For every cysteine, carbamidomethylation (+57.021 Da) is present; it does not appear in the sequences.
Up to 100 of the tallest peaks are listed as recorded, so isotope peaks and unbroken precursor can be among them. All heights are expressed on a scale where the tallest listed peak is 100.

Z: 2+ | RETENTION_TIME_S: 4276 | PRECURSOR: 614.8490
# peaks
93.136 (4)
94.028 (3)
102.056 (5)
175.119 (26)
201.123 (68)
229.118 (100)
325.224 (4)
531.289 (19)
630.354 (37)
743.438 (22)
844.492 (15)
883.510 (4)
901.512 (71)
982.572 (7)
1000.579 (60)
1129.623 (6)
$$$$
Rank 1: VEVGTIVQLDR (0.99)
Precursor error: +0.9 ppm
Bonds covered: 8 of 10
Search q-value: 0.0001
Order not shown by the fragments: Q8-D10
Matched peaks:
y1 +R: 175.119
y4 +QLD: 531.289
y5 +V: 630.354
y6 +I: 743.438
y7 +T: 844.492
y8 +G: 901.512
y9 +V: 1000.579
y10 +E: 1129.623
b2 +VE: 229.118
y9-H2O: 982.572
a2: 201.123
imm E: 102.056

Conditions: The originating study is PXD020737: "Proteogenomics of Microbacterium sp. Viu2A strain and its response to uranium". Species: Microbacterium sp. Sample conditions: strain: Viu2A. The peptides result from digestion with trypsin. The mass spectrometer used for acquisition was Q Exactive HF.